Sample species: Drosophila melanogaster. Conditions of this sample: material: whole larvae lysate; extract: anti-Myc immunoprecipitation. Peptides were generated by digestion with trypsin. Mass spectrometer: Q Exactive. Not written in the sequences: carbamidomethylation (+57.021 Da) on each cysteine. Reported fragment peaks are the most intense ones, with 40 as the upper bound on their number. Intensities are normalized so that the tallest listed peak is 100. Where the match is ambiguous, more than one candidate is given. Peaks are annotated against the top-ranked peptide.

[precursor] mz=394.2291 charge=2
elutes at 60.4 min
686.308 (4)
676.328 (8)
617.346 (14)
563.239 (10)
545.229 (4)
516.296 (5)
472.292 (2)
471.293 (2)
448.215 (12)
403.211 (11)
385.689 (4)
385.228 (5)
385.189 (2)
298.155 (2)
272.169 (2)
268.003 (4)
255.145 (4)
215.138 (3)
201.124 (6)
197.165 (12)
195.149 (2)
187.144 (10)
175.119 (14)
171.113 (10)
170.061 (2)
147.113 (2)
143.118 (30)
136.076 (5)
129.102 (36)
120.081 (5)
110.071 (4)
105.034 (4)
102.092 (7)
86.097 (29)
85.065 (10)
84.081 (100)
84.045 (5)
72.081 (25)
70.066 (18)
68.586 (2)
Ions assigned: 175.119: y1, 272.169: y2, 403.211: y3, 516.296: y4, 617.346: y5, 171.113: b2, 255.145: y2-NH3, 143.118: a2, 385.228: parent-H2O^2, 70.066: immonium P, 72.081: immonium V, 86.097: immonium L/I
Candidate peptides:
- AVTIMPR	confident, 99%
Calculated monoisotopic mass: 786.4422 Da; Precursor error: +1.8 ppm; Explained intensity: 38%; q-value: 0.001; Protein match: Protein crooked neck (crn, P17886); Location: 136-142; Observed mass: 786.444 Da